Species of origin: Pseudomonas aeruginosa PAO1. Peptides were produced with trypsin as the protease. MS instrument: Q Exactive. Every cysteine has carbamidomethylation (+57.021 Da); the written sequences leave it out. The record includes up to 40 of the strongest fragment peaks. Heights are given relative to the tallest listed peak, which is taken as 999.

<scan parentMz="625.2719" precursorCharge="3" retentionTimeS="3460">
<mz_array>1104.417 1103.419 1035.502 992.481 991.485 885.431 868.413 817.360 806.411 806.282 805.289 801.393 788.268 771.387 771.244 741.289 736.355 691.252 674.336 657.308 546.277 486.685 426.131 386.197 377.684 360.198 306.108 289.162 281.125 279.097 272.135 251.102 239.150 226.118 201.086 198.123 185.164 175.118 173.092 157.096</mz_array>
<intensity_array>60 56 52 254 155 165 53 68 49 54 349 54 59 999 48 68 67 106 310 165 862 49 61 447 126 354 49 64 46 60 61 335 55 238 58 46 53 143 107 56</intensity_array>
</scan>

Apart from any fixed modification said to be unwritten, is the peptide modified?
Yes - oxidation on M3.

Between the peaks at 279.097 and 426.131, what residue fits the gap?
The residue matching the gap of 147.034 is methionine (M) with oxidation, residue mass 147.035.

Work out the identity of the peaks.
175.118 y1
289.162 y2
360.198 y3
546.277 y4
674.336 y5
771.387 y6
386.197 y6^2+
885.431 y7
279.097 b2
426.131 b3
691.252 b5
805.289 b6
1103.419 b9
272.135 y2-NH3
657.308 y5-NH3
377.684 y6-NH3^2+
741.289 b6-CH4SO
788.268 b6-NH3
251.102 a2
198.123 int. PQ-CO
226.118 int. PQ
1104.417 b9 iso1

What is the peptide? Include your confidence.
  DYM[Oxidation]QHNPSNPQWANR: 0.99

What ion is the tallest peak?
That's y6 at m/z 771.387, in other words the last 6 residues (PQWANR), charge 1+.

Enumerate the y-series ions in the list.
y1, y2, y3, y4, y5, y6 and y7.

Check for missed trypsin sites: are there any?
No missed sites.